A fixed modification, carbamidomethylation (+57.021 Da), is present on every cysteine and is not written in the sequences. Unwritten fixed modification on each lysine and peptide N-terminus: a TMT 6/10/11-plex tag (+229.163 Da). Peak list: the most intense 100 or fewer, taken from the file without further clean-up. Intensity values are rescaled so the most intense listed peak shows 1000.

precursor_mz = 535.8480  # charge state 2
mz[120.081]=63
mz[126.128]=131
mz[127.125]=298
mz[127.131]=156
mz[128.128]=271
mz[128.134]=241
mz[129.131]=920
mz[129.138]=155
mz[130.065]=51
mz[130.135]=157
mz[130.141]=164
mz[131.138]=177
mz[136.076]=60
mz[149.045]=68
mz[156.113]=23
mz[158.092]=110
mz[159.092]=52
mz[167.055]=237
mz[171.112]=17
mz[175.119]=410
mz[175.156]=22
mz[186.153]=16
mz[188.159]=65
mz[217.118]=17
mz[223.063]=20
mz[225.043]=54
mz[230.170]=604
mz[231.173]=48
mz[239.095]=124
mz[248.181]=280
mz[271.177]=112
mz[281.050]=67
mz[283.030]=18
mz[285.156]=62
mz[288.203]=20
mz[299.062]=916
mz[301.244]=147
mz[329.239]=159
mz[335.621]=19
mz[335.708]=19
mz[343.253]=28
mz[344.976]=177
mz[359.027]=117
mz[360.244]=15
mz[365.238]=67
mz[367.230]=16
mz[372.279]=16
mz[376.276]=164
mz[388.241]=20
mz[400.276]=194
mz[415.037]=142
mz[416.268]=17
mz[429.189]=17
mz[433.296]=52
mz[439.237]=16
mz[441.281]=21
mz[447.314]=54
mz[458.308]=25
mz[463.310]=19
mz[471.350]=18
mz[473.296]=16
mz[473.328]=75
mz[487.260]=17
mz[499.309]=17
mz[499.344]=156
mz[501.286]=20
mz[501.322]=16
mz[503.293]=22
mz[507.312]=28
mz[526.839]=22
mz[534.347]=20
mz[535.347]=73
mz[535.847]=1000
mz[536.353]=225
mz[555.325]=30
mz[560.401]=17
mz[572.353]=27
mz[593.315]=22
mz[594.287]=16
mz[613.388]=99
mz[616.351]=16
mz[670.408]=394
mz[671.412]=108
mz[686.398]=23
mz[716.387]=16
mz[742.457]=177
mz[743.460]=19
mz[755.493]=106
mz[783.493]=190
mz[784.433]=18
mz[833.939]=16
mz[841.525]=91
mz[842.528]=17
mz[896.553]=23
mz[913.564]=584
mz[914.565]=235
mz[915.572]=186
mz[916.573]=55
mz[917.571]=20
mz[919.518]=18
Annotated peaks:
175.119: y1
288.203: y2
458.308: y4
572.353: y5
742.457: y7
329.239: b1
400.276: b2
499.344: b3
613.388: b4
670.408: b5
783.493: b6
158.092: y1-17
271.177: y2-17
441.281: y4-17
555.325: y5-17
301.244: a1
372.279: a2
471.350: a3
755.493: a6
526.839: precursor-18^2
535.847: precursor^2
285.156: AVN internal
230.170: whole tag
126.128: reporter ion
127.125: reporter ion
127.131: reporter ion
128.128: reporter ion
128.134: reporter ion
129.131: reporter ion
129.138: reporter ion
130.135: reporter ion
130.141: reporter ion
131.138: reporter ion
231.173: whole tag isotope
536.353: precursor^2 isotope
671.412: b5 isotope
743.460: y7 isotope
Candidates, best first:
#1 VAVNGLLR (confidence 99%)
Modified residues: only the fixed ones | Molecular formula: C45[13C]4H88N13[15N]O12 | Error: +0.4 ppm | Explained intensity: 60% | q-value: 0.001 | Protein: Cartilage intermediate layer protein 2 (CILP2, Q8IUL8) | Position in protein: 1021-1028 | Observed mass: 1069.681 Da

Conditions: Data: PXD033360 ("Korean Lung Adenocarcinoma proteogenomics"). Sampled organism(s): Homo sapiens. Conditions of this sample: material: lung tissue; clinical group: never-smoker lung adenocarcinoma without EGFR or ALK alteration; extract: tryptic peptides, high-pH reversed-phase fraction, global proteome; fraction: 17. Proteins were cut into peptides with trypsin. The instrument in this experiment was Q Exactive; ions were fragmented by HCD.